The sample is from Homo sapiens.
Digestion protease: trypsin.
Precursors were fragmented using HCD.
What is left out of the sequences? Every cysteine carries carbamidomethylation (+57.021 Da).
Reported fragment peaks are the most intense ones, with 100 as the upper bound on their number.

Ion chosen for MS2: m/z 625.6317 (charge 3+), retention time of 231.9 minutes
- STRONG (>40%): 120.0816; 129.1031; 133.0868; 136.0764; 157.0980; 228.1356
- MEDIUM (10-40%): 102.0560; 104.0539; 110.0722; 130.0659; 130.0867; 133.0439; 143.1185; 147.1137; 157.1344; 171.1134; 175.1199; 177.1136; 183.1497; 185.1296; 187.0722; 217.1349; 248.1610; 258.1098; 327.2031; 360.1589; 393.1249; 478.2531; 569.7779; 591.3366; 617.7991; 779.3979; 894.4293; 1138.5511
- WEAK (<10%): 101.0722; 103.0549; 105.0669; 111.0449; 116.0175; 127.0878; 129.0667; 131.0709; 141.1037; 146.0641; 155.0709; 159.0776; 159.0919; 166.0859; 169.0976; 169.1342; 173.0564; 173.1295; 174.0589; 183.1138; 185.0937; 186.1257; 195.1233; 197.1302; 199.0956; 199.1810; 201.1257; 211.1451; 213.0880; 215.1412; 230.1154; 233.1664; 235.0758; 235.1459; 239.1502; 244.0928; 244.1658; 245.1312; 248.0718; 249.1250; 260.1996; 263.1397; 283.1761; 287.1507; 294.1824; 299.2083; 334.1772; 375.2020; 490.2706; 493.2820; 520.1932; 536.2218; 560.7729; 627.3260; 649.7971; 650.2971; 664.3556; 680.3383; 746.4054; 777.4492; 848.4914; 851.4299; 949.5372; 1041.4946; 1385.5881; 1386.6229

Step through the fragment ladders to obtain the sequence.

The precursor sits at m/z 625.6317 with charge 3+, so the neutral mass is 1873.873 Da.

y series, read from the C-terminus, beginning at water plus a proton (19.018):
y1 147.1137: +128.0959 = K
y2 248.1610: +101.0473 = T
y4 478.2531: +230.0921 = a gap that may be E + T, or M + V (this step gives no order)
y5 591.3366: +113.0835 = L/I
y7 779.3979: +188.0613 = a gap that may be G + M, or S + T (this step gives no order)
y8 894.4293: +115.0314 = D
y9 1041.4946: +147.0653 = F
y10 1138.5511: +97.0565 = P
Between the last y ion and the whole peptide (MH+): 736.33 = residues left unassigned

b series, reading in from the N-terminus, initial value a proton (1.007):
b? 157.0980: +156.0907 = a gap that may be R, or G + V (this step gives no order)
b? 228.1356: +71.0376 = A
b? 327.2031: +99.0675 = V
b? 490.2706: +163.0675 = Y

b 490.2706 plus y 1138.5511 differs from the neutral mass plus two protons by 247.07 = a gap that may be C(+57.02) + S (this step gives no order)

These steps get as far as [gap 156.0907]AVY[gap 247.07]PFD[gap 188.0613]L[gap 230.0921]TK, leaving the gaps open. L stands for leucine or isoleucine, which have the same mass.

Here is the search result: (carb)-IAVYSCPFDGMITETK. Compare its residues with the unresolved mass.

156.0907 = (carb)-I (calculated 156.090)
247.07 = SC(cam) (calculated 247.063)
188.0613 = GM (calculated 188.062)
230.0921 = TE (calculated 230.090)
The peptide's calculated mass is 1873.859 Da.

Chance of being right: 0.99
Explained peaks: 102.0560 -> immonium E; 104.0539 -> immonium M; 120.0816 -> immonium F; 129.1031 -> a1; 130.0867 -> y1-NH3; 133.0439 -> immonium C(cam); 136.0764 -> immonium Y; 143.1185 -> internal AV-CO; 147.1137 -> y1; 157.0980 -> b1; 171.1134 -> internal AV; 173.0564 -> internal DG; 197.1302 -> internal IT-H2O; 215.1412 -> internal IT; 217.1349 -> internal PF-CO; 228.1356 -> b2; 235.1459 -> internal VY-CO; 245.1312 -> internal PF; 248.0718 -> internal SC; 248.1610 -> y2; 263.1397 -> internal VY; 299.2083 -> a3; 327.2031 -> b3; 334.1772 -> internal AVY; 360.1589 -> internal PFD; 478.2531 -> y4; 490.2706 -> b4; 560.7729 -> y10-H2O++; 569.7779 -> y10++; 591.3366 -> y5; 649.7971 -> y11++; 779.3979 -> y7; 894.4293 -> y8; 1041.4946 -> y9; 1138.5511 -> y10